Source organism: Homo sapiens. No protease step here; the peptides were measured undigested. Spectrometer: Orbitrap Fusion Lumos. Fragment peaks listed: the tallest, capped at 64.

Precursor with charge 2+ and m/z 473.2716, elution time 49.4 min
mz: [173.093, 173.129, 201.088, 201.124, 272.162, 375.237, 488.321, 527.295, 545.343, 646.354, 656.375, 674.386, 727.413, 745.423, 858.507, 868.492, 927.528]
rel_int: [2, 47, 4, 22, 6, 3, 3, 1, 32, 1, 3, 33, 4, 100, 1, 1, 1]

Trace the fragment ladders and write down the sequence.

The precursor at m/z 473.2716, charge 2+, has a neutral mass of 944.529 Da.

Stepping through the y ions from the C-terminus, beginning from water plus a proton (19.018):
y? 375.237: +356.219 = residues left unassigned
y? 488.321: +113.084 = L/I
y? 545.343: +57.022 = G
y? 674.386: +129.043 = E
y? 745.423: +71.037 = A
y? 858.507: +113.084 = L/I
Step from the final y ion to the whole peptide (MH+): 87.03 = S

b-ion series, N-terminus onward, starting at 1.007 (a proton):
b2 201.124: +200.117 = a gap, perhaps L/I + S, or T + V
b3 272.162: +71.038 = A
b? 727.413: +455.251 = residues left unassigned
The whole peptide (MH+ - H2O) lies 200.11 above the last b ion, matching a gap, perhaps L/I + S, or T + V

Given the precursor mass, the b ion at 727.413 and the y ion at 375.237 break bonds that are 156.11 apart: R

These steps get as far as SLAEGLR<gap 200.11>, leaving the gaps open. Any L could be I.

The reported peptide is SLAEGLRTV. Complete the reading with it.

200.11 = TV (calculated 200.116)
Its calculated mass is 944.529 Da, and the precursor gives 944.529.

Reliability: near certain
Ion assignments: internal AE-CO (173.093) | a2 (173.129) | internal AE (201.088) | b2 (201.124) | b3 (272.162) | y3 (375.237) | y4 (488.321) | y5 (545.343) | y6-H2O (656.375) | y6 (674.386) | b7 (727.413) | y7 (745.423) | y8 (858.507)